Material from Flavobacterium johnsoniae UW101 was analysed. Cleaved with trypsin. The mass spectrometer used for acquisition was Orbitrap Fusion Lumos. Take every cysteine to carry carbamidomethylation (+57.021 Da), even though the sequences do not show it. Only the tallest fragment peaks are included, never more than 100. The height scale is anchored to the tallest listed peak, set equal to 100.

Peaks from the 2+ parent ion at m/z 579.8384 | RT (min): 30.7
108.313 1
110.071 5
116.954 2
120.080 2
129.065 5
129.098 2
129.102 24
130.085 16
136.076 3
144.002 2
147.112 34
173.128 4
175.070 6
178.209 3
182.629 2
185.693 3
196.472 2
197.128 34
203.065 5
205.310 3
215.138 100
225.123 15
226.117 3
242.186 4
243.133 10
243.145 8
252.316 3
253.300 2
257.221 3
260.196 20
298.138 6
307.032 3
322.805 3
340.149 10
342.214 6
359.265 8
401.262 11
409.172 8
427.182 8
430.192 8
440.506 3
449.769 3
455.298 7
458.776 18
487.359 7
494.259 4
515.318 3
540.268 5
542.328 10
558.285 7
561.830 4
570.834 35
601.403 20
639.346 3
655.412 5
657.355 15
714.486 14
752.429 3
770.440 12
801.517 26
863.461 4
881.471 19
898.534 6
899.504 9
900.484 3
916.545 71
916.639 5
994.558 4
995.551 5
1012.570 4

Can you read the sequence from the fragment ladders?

The neutral mass calculated from the precursor m/z 579.8384 and charge 2+ is 1157.662 Da.

Stepping through the y ions from the C-terminus, beginning from water plus a proton (19.018):
y1 147.112: +128.094 = K
y2 260.196: +113.084 = L/I
y3 359.265: +99.069 = V
y4 487.359: +128.094 = K
y5 601.403: +114.044 = N
y6 714.486: +113.083 = L/I
y7 801.517: +87.031 = S
y8 916.545: +115.028 = D
From the final y ion to the full peptide (MH+): 242.12 = a gap that could be E + L/I, or K + N

Reading the b ions from the N-terminus, with a proton (1.007) as the start:
b2 243.133: +242.126 = a gap that could be E + L/I, or K + N
b 1012.570: +769.437 = an unread stretch
Last b ion to MH+ minus water: 128.09 = K

From these steps alone: {242.126}DSLNKVLK. Leu and Ile weigh the same, so both are written L.

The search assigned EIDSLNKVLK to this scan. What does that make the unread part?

EI accounts for the 242.126 gap (calc. 242.127).
Total: 1157.666 Da calculated, 1157.662 Da from the precursor.

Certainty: almost certain
Annotated peaks:
129.102  y1-H2O
130.085  y1-NH3
147.112  y1
175.070  internal DS-CO
203.065  internal DS
215.138  a2
225.123  b2-H2O
242.186  y2-H2O
243.133  b2
243.145  internal NK
260.196  y2
340.149  b3-H2O
342.214  internal NKV
359.265  y3
401.262  y7²⁺
427.182  b4-H2O
430.192  internal DSLN
449.769  y8-H2O²⁺
455.298  internal LNKV
458.776  y8²⁺
487.359  y4
515.318  y9²⁺
540.268  b5-H2O
570.834  parent-H2O²⁺
601.403  y5
714.486  y6
801.517  y7
881.471  b8-H2O
898.534  y8-H2O
916.545  y8
994.558  b9-H2O
1012.570  b9